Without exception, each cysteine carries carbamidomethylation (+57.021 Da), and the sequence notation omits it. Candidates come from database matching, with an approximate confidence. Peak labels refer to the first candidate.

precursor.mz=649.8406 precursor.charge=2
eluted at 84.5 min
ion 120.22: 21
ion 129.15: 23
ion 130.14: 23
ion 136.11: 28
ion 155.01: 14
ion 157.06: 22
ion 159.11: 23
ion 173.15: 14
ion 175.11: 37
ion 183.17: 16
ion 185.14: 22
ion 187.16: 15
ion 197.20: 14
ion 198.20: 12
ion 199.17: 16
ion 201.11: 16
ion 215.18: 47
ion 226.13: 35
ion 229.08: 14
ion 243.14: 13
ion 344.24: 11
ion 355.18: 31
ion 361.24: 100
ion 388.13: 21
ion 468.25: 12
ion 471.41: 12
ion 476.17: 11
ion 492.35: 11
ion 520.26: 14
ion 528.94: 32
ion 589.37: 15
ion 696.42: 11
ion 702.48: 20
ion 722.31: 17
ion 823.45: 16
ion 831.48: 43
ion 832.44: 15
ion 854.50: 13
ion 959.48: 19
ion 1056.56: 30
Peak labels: {"157.06": "y1-H2O", "159.11": "Imm-W", "175.11": "y1", "215.18": "a2", "243.14": "b2", "344.24": "y2-NH3", "361.24": "y2", "468.25": "b4", "471.41": "y7-H2O^2+", "476.17": "y3", "528.94": "y8^2+", "589.37": "y4", "702.48": "y5", "823.45": "b7", "831.48": "y6", "832.44": "y6 iso1", "959.48": "y7", "1056.56": "y8"}
Sequences that fit: {"EIPQELIDWR": "99%"}
Modifications: none; Monoisotopic mass: 1297.6667 Da; Mass error: -0.0 ppm; Share of listed intensity explained: 55%; Bonds covered: 8 of 9; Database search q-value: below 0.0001; Organism: Mycolicibacterium smegmatis; Observed mass: 1297.667 Da; Residues whose order the peaks leave open: E1-I2

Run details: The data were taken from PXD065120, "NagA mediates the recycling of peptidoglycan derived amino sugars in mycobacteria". Sample origin: Mycolicibacterium smegmatis. Conditions of this sample: material: whole cells; medium: Middlebrook 7H9; time: mid-exponential phase (OD600 0.8); genotype: nagA deletion mutant. Proteolytic enzyme: trypsin. Tandem mass spectra were obtained on Orbitrap Fusion. Fragments were measured at unit resolution, so match them within 0.5 m/z.